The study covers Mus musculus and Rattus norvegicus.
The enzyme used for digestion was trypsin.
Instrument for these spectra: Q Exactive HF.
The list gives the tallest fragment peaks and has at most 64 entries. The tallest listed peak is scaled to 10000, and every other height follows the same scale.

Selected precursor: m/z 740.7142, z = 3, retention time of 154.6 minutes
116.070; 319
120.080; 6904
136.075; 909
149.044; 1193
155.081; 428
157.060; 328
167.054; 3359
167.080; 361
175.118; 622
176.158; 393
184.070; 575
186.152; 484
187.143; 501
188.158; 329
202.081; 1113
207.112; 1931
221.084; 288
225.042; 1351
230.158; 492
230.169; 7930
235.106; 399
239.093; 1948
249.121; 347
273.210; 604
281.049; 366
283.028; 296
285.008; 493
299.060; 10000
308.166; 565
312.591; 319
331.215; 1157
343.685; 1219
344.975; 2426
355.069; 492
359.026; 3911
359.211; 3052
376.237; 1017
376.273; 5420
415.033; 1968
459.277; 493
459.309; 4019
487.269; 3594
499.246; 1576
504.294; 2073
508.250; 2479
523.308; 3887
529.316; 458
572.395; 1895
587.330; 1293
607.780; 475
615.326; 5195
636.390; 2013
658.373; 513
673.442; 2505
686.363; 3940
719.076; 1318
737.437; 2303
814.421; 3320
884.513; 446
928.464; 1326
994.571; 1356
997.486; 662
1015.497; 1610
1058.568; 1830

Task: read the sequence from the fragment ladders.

The uncharged mass of the precursor at m/z 740.7142 (3+) is 2219.121 Da.

From the C-terminus, the y series, with water plus one proton (19.018) as its origin:
y1 376.273: +357.255 = K(+229.16)
y2 523.308: +147.035 = M(+15.99)
y3 636.390: +113.082 = L/I
y4 737.437: +101.047 = T
y5 884.513: +147.076 = F
y7 1058.568: +174.055 = a mass that would fit S + S
MH+ minus the last y ion: 1161.56 = a stretch of undetermined residues

b ladder from the N-terminus, baseline proton = 1.007:
b1 359.211: +358.204 = E with the terminal +229.16
b2 487.269: +128.058 = Q
b3 615.326: +128.057 = Q
b4 686.363: +71.037 = A
b5 814.421: +128.058 = Q
b6 928.464: +114.043 = N
b7 1015.497: +87.033 = S

Joining the ladders at b 1015.497 and y 1058.568: 147.07 = F

What the steps support is [TMT6plex]-EQQAQNSF<gap 174.055>FTLM[Oxidation]K[TMT6plex]; they leave the rest open. Mass does not tell L from I, so L stands for either.

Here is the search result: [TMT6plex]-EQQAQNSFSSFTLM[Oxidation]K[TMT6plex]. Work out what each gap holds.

174.055 Da is SS, whose residues add up to 174.064.
Peptide mass: 2219.130 Da (calculated).

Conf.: 0.99
Explained peaks: y1 (376.273); y2 (523.308); y3 (636.390); y4 (737.437); y5 (884.513); y7 (1058.568); b1 (359.211); b2 (487.269); b3 (615.326); b4 (686.363); b5 (814.421); b6 (928.464); b7 (1015.497); y2-CH4SO (459.309); y3-CH4SO (572.395); y4-CH4SO (673.442); y7-CH4SO (994.571); b7-H2O (997.486); a1 (331.215); a2 (459.277); a3 (587.330); internal NS-H2O (184.070); internal NS (202.081); internal SF-CO (207.112); internal SF (235.106); internal FT (249.121); F immonium (120.080); cleaved tag (230.169)